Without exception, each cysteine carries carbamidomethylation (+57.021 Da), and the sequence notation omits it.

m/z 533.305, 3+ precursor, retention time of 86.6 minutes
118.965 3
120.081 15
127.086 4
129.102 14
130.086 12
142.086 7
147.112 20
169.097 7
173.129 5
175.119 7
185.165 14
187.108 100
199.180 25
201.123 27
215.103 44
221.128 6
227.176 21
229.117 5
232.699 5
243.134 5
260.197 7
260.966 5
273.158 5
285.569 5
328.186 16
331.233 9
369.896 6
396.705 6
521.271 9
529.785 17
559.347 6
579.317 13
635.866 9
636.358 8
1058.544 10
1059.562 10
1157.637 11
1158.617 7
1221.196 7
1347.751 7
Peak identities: 147.112 = y1 +K, 260.197 = y2 +I, 331.233 = y3 +A, 559.347 = y5 +LD, 1058.544 = y9, 529.785 = y9²⁺, 1157.637 = y10 +V, 579.317 = y10²⁺, 635.866 = y11²⁺ +L, 215.103 = b2 +DV, 328.186 = b3 +L, 129.102 = y1-H2O, 130.086 = y1-NH3, 521.271 = y9-NH3²⁺, 187.108 = a2, 173.129 = internal VT-CO, 199.180 = internal LL-CO, 201.123 = internal VT, 227.176 = internal LL, 229.117 = internal LD, 120.081 = imm. F
Interpretation: DVLLVTFNHLDAIK, 99%
Modified residues: none
Formula: C74H120N18O21
Explained intensity: 76%
Cleavages seen: 8 of 13
From protein: Protein OSCP1 (Oscp1, Q8BHW2)
Residues: 110-123
Taxon: Mus musculus
Observed mass: 1596.893 Da
Residues whose order the peaks leave open: D1-V2, T6-H9, L10-D11

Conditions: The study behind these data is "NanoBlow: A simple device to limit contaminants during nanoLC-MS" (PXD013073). The sample is from Mus musculus. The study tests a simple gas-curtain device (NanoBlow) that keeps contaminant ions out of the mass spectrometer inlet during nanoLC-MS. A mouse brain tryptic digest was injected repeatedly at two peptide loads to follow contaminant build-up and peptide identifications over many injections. Sample details: material: brain tryptic digest; dose: 100 ng peptide injected. Proteolytic enzyme: trypsin. The measurements used Q Exactive as the mass spectrometer and HCD for fragmentation.